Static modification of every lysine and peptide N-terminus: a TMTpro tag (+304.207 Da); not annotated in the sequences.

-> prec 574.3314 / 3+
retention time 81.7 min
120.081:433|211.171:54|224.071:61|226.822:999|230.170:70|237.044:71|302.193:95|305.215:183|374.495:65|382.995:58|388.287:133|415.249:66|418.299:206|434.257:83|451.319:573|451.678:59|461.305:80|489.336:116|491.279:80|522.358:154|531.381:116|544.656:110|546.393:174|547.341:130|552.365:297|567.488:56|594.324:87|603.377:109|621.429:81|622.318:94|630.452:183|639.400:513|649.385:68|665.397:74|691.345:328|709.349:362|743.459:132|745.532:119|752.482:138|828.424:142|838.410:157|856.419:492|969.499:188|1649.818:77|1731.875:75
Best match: EGMSFLLSTK
Match probability: 0.99
Mods: only the fixed ones; Theoretical neutral mass: 1719.9726 Da; Protein match: Dihydrolipoyl dehydrogenase (lpdA, Q6MJP0); Taxon: Bdellovibrio bacteriovorus; Residues whose order the peaks leave open: none
Peak identities: y(1) (451.319); y(3) (639.400); b(5) (856.419); imm F (120.081); b(4) (709.349); b(4)-H2O (691.345); y(2) (552.365); b(6) (969.499); cleaved tag (305.215); b(5)-H2O (838.410); a(5) (828.424); y(4) (752.482); b(3) (622.318); a(3) (594.324); b(1) (434.257); b(2) (491.279)

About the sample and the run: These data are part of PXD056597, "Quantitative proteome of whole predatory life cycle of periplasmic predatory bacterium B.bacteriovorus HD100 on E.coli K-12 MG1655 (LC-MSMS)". Sample species: Bdellovibrio bacteriovorus HD100. Conditions of this sample: strain: HD100 and K-12 MG1655; material: cell pellet; genotype: wild type; medium: Ca/HEPES buffer. The protease here was trypsin. Mass spectrometer used: Orbitrap Fusion Lumos.